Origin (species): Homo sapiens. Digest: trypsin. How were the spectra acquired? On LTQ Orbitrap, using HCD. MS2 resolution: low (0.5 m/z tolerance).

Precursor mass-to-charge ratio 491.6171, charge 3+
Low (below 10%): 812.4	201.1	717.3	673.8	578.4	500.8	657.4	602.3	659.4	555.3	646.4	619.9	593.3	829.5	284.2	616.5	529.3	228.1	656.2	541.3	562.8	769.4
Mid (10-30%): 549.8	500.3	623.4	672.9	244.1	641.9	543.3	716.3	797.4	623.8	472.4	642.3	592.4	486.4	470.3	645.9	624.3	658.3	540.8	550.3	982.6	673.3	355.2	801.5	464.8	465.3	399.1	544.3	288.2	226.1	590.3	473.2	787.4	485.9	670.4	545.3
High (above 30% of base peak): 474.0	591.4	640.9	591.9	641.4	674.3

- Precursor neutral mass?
  The neutral mass is 1471.829 Da, from (m/z − 1.00728) × 3.

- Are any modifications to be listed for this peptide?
  Yes, record oxidation on M3.

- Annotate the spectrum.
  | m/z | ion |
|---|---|
| 228.1 | b2 |
| 288.2 | y2 |
| 464.8 | y8²⁺ |
| 472.4 | y4 |
| 474.0 | b4 |
| 500.3 | y9²⁺ |
| 549.8 | y10²⁺ |
| 623.4 | y11²⁺ |
| 640.9 | b12-H2O²⁺ |
| 658.3 | y6 |
| 672.9 | y12²⁺ |

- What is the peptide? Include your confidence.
  KVM(ox)VANRGEIAIR
Estimated confidence: very strong

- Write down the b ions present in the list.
  b2 and b4.